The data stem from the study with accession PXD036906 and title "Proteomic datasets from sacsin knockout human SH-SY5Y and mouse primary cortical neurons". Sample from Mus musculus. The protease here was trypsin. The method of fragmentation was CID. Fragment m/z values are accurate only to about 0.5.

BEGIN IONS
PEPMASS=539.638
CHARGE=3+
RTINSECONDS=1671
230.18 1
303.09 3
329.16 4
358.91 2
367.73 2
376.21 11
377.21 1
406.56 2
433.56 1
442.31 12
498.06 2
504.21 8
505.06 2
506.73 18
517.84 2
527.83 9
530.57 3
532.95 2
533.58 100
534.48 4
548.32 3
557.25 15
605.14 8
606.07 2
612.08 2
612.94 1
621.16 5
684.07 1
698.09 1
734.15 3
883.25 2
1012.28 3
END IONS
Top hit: (tmt)-VPSGQNAETQK(tmt)
Match confidence: near certain, 99%
Explained intensity: 86% | Cleavages seen: 5 of 10 | Protein: N-alpha-acetyltransferase 50 (Naa50, Q6PGB6) | Protein positions: 156-166 | Precursor neutral mass: 1615.892 Da
Fragment assignments:
  376.21 y1
  504.21 y2
  605.14 y3
  303.09 y3^2
  734.15 y4
  329.16 b1
  883.25 b7
  442.31 b7^2
  1012.28 b8
  506.73 b8^2
  557.25 b9^2
  621.16 b10^2
  548.32 b9-H2O^2
  612.08 b10-H2O^2
  533.58 prec-H2O^3
  377.21 y1+i
  505.06 y2+i
  606.07 y3+i